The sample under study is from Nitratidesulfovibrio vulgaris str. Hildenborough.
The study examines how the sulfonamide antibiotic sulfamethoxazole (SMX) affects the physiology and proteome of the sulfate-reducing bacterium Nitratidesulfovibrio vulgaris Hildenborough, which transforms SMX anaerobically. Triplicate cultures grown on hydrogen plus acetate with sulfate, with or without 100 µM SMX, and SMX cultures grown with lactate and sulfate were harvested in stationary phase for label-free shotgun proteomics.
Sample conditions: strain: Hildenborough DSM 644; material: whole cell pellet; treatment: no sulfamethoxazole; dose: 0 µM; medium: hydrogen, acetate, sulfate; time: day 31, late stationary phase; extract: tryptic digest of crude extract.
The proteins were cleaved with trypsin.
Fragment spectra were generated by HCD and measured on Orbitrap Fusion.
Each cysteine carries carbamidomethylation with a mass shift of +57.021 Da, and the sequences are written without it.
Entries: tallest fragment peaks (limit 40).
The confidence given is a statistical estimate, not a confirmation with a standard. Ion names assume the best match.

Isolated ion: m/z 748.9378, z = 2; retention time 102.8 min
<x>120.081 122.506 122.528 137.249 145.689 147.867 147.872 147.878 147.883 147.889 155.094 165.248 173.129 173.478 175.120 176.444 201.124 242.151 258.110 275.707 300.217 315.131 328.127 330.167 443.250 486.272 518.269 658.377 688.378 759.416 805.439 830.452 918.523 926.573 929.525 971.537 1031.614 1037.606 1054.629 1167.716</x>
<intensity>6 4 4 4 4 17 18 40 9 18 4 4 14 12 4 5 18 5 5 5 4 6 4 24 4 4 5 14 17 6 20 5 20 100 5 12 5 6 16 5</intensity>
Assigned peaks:
a2+ 173.129
y1+ 175.120
b2+ 201.124
b3+ 330.167
b4+ 443.250
y8+ 926.573
y9-NH3+ 1037.606
y9+ 1054.629
y10+ 1167.716
Match: SLELQPTIVDLIR
Assignment confidence: probable
Mods: none
Cleavages seen: 5 of 12
Neutral mass: 1495.861 Da